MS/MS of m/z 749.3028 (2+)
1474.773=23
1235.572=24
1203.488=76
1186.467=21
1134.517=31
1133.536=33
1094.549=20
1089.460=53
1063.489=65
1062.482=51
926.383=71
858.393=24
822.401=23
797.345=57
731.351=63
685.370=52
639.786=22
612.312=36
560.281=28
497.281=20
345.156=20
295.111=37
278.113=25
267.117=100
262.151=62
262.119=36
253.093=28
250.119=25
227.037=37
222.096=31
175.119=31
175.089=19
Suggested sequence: MYNYEEQYDSR
Est. probability: 99%
Modifications: none | Calculated mass: 1496.5878 Da | Error: +2.2 ppm | Observed mass: 1496.591 Da | Peptide ends: one end was not made by the enzyme
Fragment matches: 175.119 (y1), 250.119 (int(YN-CO)), 262.151 (y2), 267.117 (a2), 278.113 (int(YN)), 295.111 (b2), 797.345 (y6), 926.383 (y7), 1089.460 (y8), 1186.467 (y9-NH3), 1203.488 (y9)

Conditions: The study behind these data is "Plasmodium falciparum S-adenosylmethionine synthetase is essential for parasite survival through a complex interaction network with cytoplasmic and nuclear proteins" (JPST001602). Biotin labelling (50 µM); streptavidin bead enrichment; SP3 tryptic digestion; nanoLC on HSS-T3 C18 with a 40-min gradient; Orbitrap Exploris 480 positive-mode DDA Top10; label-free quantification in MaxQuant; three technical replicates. Recorded for this sample: organism: Plasmodium falciparum; strain: NF54; extract: streptavidin pull-down of biotinylated proteins; method: nanoLC-MS/MS Orbitrap Exploris 480 DDA positive mode. Peptides were generated by digestion with trypsin. The experiment used HCD for fragmentation.